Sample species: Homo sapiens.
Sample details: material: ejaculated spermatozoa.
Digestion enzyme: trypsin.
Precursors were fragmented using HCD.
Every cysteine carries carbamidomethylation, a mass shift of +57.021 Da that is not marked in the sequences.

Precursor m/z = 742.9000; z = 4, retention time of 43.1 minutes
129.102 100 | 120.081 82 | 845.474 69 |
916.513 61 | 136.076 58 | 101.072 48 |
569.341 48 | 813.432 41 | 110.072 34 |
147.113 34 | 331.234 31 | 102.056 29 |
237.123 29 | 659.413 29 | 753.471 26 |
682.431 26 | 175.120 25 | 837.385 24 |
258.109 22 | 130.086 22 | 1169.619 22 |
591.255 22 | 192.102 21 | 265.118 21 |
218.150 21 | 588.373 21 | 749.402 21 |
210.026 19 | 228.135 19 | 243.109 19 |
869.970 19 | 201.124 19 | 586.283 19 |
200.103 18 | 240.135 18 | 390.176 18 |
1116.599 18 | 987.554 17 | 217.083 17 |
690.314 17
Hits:
* KQAQILASEAEKAEQINQAAGEASAVLAK isolated at M+1, 90%
Modified residues: none
Elemental formula: C126H215N37O45
Protein: Stomatin-like protein 2, mitochondrial (STOML2, Q9UJZ1)
Residues: 222-250
Taxon: Homo sapiens
Marked peaks: 101.072 immonium Q; 102.056 immonium E; 120.081 b2-H2O 2+; 129.102 y1-H2O; 130.086 y1-NH3; 147.113 y1; 200.103 QA internal; 201.124 y2-NH3; 217.083 SE internal; 218.150 y2; 228.135 IN internal; 240.135 b2-NH3; 243.109 NQ internal; 258.109 EQ internal; 331.234 y3; 569.341 b5; 588.373 y6; 659.413 y7; 682.431 b6; 749.402 b14 2+; 753.471 b7; 813.432 b15 2+; 845.474 y9; 869.970 b16 2+; 916.513 y10; 987.554 y11; 1169.619 b11